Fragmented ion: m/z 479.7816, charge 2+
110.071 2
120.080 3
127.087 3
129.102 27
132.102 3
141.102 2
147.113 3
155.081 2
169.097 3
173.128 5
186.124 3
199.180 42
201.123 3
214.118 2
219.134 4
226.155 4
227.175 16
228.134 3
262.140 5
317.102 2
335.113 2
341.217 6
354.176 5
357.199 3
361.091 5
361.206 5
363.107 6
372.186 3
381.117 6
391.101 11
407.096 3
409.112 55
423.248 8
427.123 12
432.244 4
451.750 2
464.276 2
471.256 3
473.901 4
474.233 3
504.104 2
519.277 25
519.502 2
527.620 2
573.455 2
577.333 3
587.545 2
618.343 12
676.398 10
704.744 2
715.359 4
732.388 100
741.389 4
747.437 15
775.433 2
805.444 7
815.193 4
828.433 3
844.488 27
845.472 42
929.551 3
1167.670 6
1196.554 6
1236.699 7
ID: ILNVSAVDK
Confidence: secure
Formula: C42H75N11O14
Theoretical neutral mass: 957.5495 Da
From protein: Heat shock cognate 71 kDa protein (HSPA8, P11142)
Marked peaks: y1 at 147.113 | y2 at 262.140 | y3 at 361.206 | y4 at 432.244 | y5 at 519.277 | y6 at 618.343 | y7 at 732.388 | y8 at 845.472 | b2 at 227.175 | b3 at 341.217 | y1-H2O at 129.102 | y7-NH3 at 715.359 | a2 at 199.180 | internal-NV-CO at 186.124 | internal-NV at 214.118 | internal-LN at 228.134 | internal-NVSA at 372.186

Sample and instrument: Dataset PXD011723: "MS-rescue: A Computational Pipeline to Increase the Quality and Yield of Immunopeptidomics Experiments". The sample originates from Homo sapiens. Sample conditions: strain: Jurkat; material: cells; health: T-cell acute lymphoblastic leukemia; treatment: lysis with Triton X-100; dose: 0.113% (w/v); detergent concentration: high relative to critical micelle concentration; extract: HLA class I immunoprecipitation (W6/32); fraction: pooled odd fractions. No protease was added before measurement. MS used: Orbitrap Fusion Lumos.